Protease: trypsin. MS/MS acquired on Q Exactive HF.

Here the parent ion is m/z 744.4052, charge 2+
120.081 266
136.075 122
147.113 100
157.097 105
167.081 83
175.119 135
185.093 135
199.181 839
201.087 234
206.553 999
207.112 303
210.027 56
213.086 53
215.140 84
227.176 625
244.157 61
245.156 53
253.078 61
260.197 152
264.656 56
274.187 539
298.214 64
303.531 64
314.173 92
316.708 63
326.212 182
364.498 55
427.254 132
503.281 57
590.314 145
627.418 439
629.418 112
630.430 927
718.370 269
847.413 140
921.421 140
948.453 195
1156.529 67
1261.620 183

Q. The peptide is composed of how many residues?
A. It has 15 residues.

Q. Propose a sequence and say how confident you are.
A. LIAELTEGASGADLK (firm, 99%)

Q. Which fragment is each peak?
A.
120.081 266 ?
136.075 122 ?
147.113 100 y1
157.097 105 ?
167.081 83 ?
175.119 135 ?
185.093 135 ?
199.181 839 a2
201.087 234 ?
206.553 999 ?
207.112 303 ?
210.027 56 ?
213.086 53 ?
215.140 84 ?
227.176 625 b2
244.157 61 ?
245.156 53 ?
253.078 61 ?
260.197 152 y2
264.656 56 ?
274.187 539 ?
298.214 64 b3
303.531 64 ?
314.173 92 ?
316.708 63 ?
326.212 182 ?
364.498 55 ?
427.254 132 b4
503.281 57 y5
590.314 145 y6
627.418 439 ?
629.418 112 ?
630.430 927 ?
718.370 269 y8
847.413 140 y9
921.421 140 ?
948.453 195 y10
1156.529 67 ?
1261.620 183 y13

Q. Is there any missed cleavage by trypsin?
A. No missed cleavages.

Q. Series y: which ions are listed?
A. y1, y2, y5, y6, y8, y9, y10 and y13.

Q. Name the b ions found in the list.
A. b2, b3 and b4.